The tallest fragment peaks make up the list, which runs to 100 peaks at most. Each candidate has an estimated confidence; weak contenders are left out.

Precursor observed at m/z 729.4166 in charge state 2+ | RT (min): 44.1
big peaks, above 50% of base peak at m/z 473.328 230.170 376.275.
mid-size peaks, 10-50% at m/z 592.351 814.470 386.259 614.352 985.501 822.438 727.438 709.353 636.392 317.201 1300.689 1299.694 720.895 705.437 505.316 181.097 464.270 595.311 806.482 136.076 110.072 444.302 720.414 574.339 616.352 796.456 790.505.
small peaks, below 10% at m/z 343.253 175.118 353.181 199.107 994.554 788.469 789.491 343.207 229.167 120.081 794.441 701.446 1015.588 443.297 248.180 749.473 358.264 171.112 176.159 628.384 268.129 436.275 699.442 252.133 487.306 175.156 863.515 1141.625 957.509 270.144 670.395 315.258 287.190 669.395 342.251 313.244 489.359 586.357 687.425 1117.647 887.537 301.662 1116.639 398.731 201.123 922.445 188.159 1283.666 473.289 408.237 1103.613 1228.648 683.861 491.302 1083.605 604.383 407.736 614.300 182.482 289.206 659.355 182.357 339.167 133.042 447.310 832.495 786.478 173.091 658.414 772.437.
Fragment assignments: immonium F (120.081); immonium Y (136.076); intact tag (230.170); a1+ (289.206); b1+ (317.201); y1-H2O+ (358.264); y1+ (376.275); a2+ (436.275); b2+ (464.270); y2+ (473.328); b3+ (595.311); y3+ (636.392); b4+ (709.353); p-H2O++ (720.414); p-NH3++ (720.895); y4+ (749.473); a5+ (794.441); b5+ (822.438); y5+ (863.515); a6+ (957.509); b6+ (985.501); y6+ (994.554); y7+ (1141.625)
Match: (tmt)-SFMNLYPK(tmt) (confidence 99%)
Chemical formula: C63[13C]8H110N12[15N]2O16S | Calculated mass: 1456.8154 Da | Matched intensity: 43% | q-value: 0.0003 | Order not fixed by the main ion series: none

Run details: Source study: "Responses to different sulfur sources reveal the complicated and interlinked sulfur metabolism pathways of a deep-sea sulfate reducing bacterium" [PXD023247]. Sample source (organism): Oceanidesulfovibrio marinus. Protein digestion was performed with trypsin. The measurements used Q Exactive Plus as the mass spectrometer and HCD for fragmentation.